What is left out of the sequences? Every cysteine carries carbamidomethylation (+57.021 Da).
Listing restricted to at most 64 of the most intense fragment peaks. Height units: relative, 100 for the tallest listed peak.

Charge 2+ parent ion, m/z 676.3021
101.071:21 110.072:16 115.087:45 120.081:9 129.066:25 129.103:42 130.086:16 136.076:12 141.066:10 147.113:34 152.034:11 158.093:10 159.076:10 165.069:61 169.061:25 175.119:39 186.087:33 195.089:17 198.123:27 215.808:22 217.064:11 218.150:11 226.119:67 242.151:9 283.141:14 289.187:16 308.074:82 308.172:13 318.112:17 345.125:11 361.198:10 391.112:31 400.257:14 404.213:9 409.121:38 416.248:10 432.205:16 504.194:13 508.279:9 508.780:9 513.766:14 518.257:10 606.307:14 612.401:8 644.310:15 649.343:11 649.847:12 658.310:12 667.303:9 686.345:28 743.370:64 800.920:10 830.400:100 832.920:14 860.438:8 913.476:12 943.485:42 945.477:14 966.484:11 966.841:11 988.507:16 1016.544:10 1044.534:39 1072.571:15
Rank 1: M[Oxidation]CTLSGPANDAAK
Probability correct: 0.99
Modified residues: oxidation on M1 | Calculated monoisotopic mass: 1350.5908 Da | Mass error: -0.8 ppm | Matched intensity: 49% | Backbone bonds with an ion: 10 of 12 | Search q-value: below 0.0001 | Protein: Uncharacterized protein (Esi_0177_0008, D7FN77) | Position in protein: 282-294
Annotation: y9 = 830.400, b2 = 308.074, int. GPA = 226.119, y8 = 743.370, y10 = 943.485, y1-H2O = 129.103, y11 = 1044.534, b3 = 409.121, y1 = 147.113, b3-H2O = 391.112, y7 = 686.345, y1-NH3 = 130.086, y3 = 289.187, int. PAN = 283.141, y11-H2O++ = 513.766, b4-H2O = 504.194, y2 = 218.150, b3-CH4SO = 345.125, y5 = 518.257, y4 = 404.213, precursor-H2O++ = 667.303

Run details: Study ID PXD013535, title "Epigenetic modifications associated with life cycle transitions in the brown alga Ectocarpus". Organism(s): Ectocarpus siliculosus. The sample: strain: Ec32; material: histones from isolated nuclei; extract: acid-extracted histones, SDS-PAGE gel band, protease digest. The proteins underwent trypsin digestion. The peptide ions were fragmented by HCD; the mass spectrometer was Q Exactive HF-X.